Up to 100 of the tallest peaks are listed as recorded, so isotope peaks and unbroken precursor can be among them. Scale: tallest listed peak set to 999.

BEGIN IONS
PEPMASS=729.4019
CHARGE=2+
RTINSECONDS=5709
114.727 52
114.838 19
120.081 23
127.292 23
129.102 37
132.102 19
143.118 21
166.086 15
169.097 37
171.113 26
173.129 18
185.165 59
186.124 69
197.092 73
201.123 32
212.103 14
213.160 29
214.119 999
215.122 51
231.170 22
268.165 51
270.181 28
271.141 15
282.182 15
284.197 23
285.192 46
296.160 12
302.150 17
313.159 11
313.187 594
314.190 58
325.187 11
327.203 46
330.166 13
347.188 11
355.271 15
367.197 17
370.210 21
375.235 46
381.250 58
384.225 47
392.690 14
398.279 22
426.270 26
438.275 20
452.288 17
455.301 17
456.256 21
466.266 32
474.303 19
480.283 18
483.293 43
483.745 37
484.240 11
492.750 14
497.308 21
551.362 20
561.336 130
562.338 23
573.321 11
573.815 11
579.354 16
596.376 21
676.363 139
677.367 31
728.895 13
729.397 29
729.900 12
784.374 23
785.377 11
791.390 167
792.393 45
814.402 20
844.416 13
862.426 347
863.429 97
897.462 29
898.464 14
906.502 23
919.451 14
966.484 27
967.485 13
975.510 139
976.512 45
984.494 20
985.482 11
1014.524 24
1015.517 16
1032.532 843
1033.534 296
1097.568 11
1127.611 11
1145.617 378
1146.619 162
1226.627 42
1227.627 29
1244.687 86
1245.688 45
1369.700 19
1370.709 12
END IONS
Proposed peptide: VNVIGLADDSVRSL
Probability correct: 99%
Mods: none
Calculated monoisotopic mass: 1456.7886 Da
Error: +0.5 ppm
Backbone bonds with an ion: 11 of 13
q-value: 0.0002
Protein: Prolyl endopeptidase-like (PREPL, Q4J6C6)
Position in protein: 371-384
Observed mass: 1456.789 Da
Order taken from the database: V1-N2, R12-S13
Identified fragments: 132.10 [y1], 143.12 [IG-CO internal], 171.11 [IG internal], 185.17 [VI-CO internal], 186.12 [a2], 197.09 [b2-NH3], 201.12 [y2-H2O], 213.16 [VI internal], 214.12 [b2], 215.12 [b2 13C], 270.18 [VIG internal], 284.20 [IGL internal], 285.19 [a3], 296.16 [b3-NH3], 313.19 [b3], 314.19 [b3 13C], 327.20 [NVI internal], 375.24 [y3], 384.23 [NVIG internal], 398.28 [a4], 426.27 [b4], 455.30 [a5], 466.27 [b5-NH3], 474.30 [y4], 483.29 [b5], 561.34 [y5], 562.34 [y5 13C], 579.35 [b6-NH3], 596.38 [b6], 676.36 [y6], 677.37 [y6 13C], 729.40 [parent++], 729.90 [parent++ 13C], 791.39 [y7], 792.39 [y7 13C], 844.42 [y8-H2O], 862.43 [y8], 863.43 [y8 13C], 897.46 [b9], 898.46 [b9 13C], 966.48 [b10-H2O], 967.49 [b10-H2O 13C], 975.51 [y9], 976.51 [y9 13C], 984.49 [b10], 1014.52 [y10-H2O], 1032.53 [y10], 1033.53 [y10 13C], 1127.61 [y11-H2O], 1145.62 [y11], 1146.62 [y11 13C], 1244.69 [y12], 1245.69 [y12 13C]

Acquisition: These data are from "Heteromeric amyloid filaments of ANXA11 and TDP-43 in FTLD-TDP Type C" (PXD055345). The sample was prepared from Homo sapiens. The sample: material: prefrontal cortex, sarkosyl-insoluble filament extract; clinical group: FTLD-TDP type C; extract: sarkosyl-insoluble, chymotrypsin digest; fraction: 3. Protease used: chymotrypsin. Spectra were acquired by HCD fragmentation; the instrument was Q Exactive Plus.